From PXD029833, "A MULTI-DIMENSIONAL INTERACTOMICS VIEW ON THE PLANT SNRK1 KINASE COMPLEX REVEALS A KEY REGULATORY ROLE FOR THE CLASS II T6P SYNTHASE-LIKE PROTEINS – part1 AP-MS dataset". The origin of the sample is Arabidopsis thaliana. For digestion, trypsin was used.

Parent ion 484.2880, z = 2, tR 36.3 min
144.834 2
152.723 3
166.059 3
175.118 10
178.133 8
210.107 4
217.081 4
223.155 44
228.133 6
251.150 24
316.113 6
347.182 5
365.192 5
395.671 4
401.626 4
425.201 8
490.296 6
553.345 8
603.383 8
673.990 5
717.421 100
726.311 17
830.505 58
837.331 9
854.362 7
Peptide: HLNITLTR 99%
Mods: none | Chemical formula: C42H74N14O12 | Precursor mass error: +0.4 ppm | Matched intensity: 74% | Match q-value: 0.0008 | Order taken from the database: T5-T7
Marked peaks: 175.118 y1, 223.155 a2, 228.133 internal-LN, 251.150 b2, 347.182 b3-H2O, 365.192 b3, 490.296 y4, 603.383 y5, 717.421 y6, 830.505 y7